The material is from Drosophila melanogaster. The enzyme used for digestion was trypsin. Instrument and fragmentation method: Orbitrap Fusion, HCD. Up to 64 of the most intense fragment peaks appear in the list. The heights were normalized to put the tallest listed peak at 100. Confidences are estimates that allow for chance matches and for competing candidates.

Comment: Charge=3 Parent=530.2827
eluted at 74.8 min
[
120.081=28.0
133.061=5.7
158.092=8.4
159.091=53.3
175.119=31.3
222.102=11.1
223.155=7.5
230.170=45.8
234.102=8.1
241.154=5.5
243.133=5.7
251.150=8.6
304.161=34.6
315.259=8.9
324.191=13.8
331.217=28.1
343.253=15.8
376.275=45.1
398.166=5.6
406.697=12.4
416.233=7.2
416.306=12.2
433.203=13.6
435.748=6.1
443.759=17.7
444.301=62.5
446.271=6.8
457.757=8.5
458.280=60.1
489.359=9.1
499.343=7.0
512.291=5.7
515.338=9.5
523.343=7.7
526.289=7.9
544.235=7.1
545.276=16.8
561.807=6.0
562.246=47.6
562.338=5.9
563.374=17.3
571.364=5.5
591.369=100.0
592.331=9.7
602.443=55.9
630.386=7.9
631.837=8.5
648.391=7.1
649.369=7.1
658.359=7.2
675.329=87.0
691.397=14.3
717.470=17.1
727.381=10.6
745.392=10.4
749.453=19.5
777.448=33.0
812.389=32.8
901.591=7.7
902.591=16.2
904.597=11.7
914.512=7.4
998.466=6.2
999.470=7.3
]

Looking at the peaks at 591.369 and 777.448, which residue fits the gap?
The step is 186.079; tryptophan (W) has residue mass 186.079 and matches it.

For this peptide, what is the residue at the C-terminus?
It is arginine (R).

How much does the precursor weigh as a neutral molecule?
1587.826 Da; that is (m/z − 1.00728) times 3.

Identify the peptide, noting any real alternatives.
(+229.16)-TIFWHLEEER
Match confidence: secure
Could also be: none close

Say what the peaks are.
immonium F	120.08
y1-NH3	158.09
immonium W	159.09
y1	175.12
int(HL-CO)	223.16
whole tag	230.17
int(LE)	243.13
int(HL)	251.15
y2	304.16
b1	331.22
y6²⁺	406.70
a2	416.31
y3	433.20
b2	444.30
b5²⁺	457.76
y4-H2O	544.24
y4	562.25
a3	563.37
b3	591.37
y5	675.33
a4	749.45
b4	777.45
y6	812.39
b5	914.51
y7	998.47
y7 13C	999.47

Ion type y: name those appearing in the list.
y1, y2, y3, y4, y5, y6 and y7.

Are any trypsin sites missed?
Zero.